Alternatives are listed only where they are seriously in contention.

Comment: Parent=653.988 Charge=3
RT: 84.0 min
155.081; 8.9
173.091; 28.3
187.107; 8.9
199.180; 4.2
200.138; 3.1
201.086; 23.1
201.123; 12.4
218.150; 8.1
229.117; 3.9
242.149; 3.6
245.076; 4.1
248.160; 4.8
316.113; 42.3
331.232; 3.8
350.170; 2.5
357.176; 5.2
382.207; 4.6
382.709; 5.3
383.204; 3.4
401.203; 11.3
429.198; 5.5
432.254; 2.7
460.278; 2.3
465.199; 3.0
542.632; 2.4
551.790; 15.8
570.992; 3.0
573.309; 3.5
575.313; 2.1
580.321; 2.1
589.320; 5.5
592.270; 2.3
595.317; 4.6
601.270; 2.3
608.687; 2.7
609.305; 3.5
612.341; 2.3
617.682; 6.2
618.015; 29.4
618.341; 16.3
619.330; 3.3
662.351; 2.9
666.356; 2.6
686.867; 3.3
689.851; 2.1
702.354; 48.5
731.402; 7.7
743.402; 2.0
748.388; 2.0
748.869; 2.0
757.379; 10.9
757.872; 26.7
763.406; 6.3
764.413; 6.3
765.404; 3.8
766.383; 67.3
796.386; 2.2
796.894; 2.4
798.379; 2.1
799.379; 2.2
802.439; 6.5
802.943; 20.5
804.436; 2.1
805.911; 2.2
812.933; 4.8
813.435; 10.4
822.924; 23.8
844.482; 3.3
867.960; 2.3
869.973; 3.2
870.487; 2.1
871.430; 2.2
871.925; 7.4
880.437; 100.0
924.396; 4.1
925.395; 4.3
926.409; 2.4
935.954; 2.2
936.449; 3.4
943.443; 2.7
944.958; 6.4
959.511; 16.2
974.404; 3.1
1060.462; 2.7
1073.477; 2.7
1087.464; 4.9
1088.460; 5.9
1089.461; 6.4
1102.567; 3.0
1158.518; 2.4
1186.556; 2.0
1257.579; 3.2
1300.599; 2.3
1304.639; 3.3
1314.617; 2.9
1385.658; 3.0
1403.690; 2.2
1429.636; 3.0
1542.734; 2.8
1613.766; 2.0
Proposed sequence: AEDIQVSDERLDEELAK
Match probability: 99%
Alternatives: none in contention
Modifications: none | Calculated mass: 1958.9433 Da | Share of listed intensity explained: 62% | Backbone bonds with an ion: 12 of 16 | Protein match: Trigger factor (tig, A0ABV1DEL1) | Position in protein: 368-384 | Precursor neutral mass: 1958.942 Da | Order not shown by the fragments: E9-D12, A16-K17
Fragment annotation: 880.437 -> y15++ | 766.383 -> y13++ | 702.354 -> y12++ | 316.113 -> b3 | 173.091 -> a2 | 757.872 -> y13-NH3++ | 822.924 -> y14++ | 201.086 -> b2 | 551.790 -> y9++ | 201.123 -> y2-NH3 | 401.203 -> a4 | 757.379 -> y13-H2O++ | 187.107 -> internal VS | 218.150 -> y2 | 871.925 -> y15-NH3++ | 944.958 -> y16++ | 589.320 -> y5 | 429.198 -> b4 | 357.176 -> internal DIQ | 245.076 -> internal ED | 229.117 -> internal DI | 331.232 -> y3 | 242.149 -> internal IQ | 609.305 -> y10++ | 936.449 -> y16-NH3++ | 1304.639 -> y11 | 200.138 -> y2-H2O | 1102.567 -> y9 | 460.278 -> y4 | 871.430 -> y15-H2O++ | 935.954 -> y16-H2O++ | 1403.690 -> y12

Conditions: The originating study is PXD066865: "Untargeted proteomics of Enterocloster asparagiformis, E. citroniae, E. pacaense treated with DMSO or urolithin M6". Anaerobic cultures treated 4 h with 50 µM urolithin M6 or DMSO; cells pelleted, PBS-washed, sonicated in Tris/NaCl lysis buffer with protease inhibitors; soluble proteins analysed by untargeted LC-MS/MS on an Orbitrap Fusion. The sample: material: cell lysate; treatment: vehicle (DMSO); time: 4 h. Proteolysis was carried out with trypsin. Recorded on Orbitrap Fusion.